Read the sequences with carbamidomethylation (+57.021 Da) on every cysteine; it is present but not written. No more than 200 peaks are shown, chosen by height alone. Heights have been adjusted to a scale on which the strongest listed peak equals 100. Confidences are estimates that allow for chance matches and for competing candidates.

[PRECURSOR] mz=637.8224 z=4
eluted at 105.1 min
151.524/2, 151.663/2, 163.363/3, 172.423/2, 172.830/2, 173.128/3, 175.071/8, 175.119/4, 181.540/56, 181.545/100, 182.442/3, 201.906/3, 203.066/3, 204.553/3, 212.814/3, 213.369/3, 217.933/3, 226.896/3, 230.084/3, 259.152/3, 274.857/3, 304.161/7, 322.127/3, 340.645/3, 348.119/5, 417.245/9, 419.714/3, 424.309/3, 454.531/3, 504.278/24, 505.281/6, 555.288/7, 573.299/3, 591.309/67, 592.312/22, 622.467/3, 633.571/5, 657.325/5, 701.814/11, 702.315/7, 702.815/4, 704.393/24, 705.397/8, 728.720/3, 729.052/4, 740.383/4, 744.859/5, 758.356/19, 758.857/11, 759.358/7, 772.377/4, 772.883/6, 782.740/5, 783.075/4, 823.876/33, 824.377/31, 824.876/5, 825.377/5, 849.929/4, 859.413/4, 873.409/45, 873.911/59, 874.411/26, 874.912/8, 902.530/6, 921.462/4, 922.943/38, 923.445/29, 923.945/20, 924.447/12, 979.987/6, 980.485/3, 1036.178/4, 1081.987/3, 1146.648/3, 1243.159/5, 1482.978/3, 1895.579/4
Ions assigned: y1 +R 175.12, y2 +E 304.16, y3 +L 417.25, y4 +S 504.28, y5 +S 591.31, y6 +L 704.39, y8 +VV 902.53, y10 +LM 1146.65, y19^3 782.74, b2 +DS 203.07, b11^2 701.81, b12^2 +L 758.36, b13^2 +M 823.88, b14^2 +V 873.41, b15^2 +V 922.94, y5-18 573.30, b3-18 348.12, a2 175.07, precursor-17^4 633.57, y4 M+1 505.28, y5 M+1 592.31, b11^2 M+1 702.32, b11^2 M+2 702.82, y6 M+1 705.40, b12^2 M+1 758.86, b12^2 M+2 759.36, y19^3 M+1 783.08, b13^2 M+1 824.38, b13^2 M+2 824.88, b13^2 M+3 825.38, b14^2 M+1 873.91, b14^2 M+2 874.41, b14^2 M+3 874.91, b15^2 M+1 923.45, b15^2 M+2 923.95, b15^2 M+3 924.45
Top hit: DSYLTHCFLQHLMVVLSSLER, probability 99%
Modifications: only the fixed ones | Formula: C113H178N30O33S2 | Precursor mass error: -0.4 ppm | Intensity explained: 66% | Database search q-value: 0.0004 | Protein: Nischarin (NISCH, Q9Y2I1) | Taxon: Homo sapiens | Measured neutral mass: 2547.260 Da | Residues whose order the peaks leave open: D1-S2, Y3-H11

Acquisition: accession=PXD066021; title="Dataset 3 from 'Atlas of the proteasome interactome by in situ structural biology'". Source organism: Homo sapiens. Conditions of this sample: strain: HCT116; material: cells; genotype: RPN11 biotin-TEV tagged knock-in; treatment: in situ SDA UV crosslinking. The sample was digested using trypsin. Mass spectrometer: Orbitrap Eclipse.